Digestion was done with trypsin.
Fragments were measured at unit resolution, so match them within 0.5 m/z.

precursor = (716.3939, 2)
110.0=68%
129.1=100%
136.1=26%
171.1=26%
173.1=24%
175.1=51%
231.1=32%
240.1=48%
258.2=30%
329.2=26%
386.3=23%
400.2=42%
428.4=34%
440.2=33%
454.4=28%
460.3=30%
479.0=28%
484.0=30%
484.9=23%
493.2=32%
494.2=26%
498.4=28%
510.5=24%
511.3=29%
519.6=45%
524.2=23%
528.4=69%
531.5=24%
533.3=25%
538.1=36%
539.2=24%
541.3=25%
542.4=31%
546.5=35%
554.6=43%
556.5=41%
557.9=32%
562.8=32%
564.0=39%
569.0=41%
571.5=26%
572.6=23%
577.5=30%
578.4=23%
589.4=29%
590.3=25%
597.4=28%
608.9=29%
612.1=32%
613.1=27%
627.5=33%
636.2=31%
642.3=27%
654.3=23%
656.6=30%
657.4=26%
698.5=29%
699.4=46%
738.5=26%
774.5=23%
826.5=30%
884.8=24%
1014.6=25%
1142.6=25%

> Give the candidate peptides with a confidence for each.
#1 KEAAQKVGTVAAATS [confident]

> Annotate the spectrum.
mz,ion
240.1,b2-H2O
258.2,b2
329.2,b3
400.2,b4
510.5,b5-H2O
511.3,b5-NH3
519.6,y6
528.4,b5
542.4,b11²⁺
656.6,b6
738.5,b7-NH3
1014.6,y11-H2O

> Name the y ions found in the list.
y6.

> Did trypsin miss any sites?
2 missed, following K1 and K6.